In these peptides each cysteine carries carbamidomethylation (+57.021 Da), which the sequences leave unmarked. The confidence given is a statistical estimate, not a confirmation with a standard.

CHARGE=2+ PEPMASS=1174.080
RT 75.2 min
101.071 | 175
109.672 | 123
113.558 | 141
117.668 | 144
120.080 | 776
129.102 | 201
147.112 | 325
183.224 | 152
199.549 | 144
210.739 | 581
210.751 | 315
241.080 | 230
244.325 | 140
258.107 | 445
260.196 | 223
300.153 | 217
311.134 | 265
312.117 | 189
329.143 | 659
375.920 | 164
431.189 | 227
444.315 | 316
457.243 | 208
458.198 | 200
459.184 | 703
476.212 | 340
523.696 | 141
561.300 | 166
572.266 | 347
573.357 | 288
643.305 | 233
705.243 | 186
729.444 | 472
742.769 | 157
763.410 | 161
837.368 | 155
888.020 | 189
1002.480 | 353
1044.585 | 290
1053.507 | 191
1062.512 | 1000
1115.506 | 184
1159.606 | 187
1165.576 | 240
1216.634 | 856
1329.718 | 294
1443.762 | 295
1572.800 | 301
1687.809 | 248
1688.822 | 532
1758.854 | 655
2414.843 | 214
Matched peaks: y1 +K 147.112 | y2 +I 260.196 | y4 +AL 444.315 | y5 +E 573.357 | y7 +GV 729.444 | y10 +SLD 1044.585 | y11 +D 1159.606 | y12 +G 1216.634 | y13 +L 1329.718 | y14 +N 1443.762 | y15 +E 1572.800 | y17 +AD 1758.854 | b2 +QE 258.107 | b3 +A 329.143 | b4 +F 476.212 | y1-H2O 129.102 | b2-NH3 241.080 | b3-H2O 311.134 | b3-NH3 312.117 | b4-H2O 458.198 | b4-NH3 459.184 | b5-NH3 572.266 | b6-NH3 643.305 | a1 101.071 | p-NH3++ 1165.576 | internal LAD 300.153 | immonium F 120.080
Possible identities:
* QEAFLADENLGDSLDGVEALIK, 0.90
Mods: none | Matched intensity: 61% | Bonds covered: 15 of 21 | Source protein: Spectrin alpha chain, non-erythrocytic 1-like (LOC116308157, A0A6P8J9G7)

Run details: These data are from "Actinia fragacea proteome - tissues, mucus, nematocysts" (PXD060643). Origin (species): Actinia fragacea. enzyme=trypsin. Recorded on Q Exactive HF.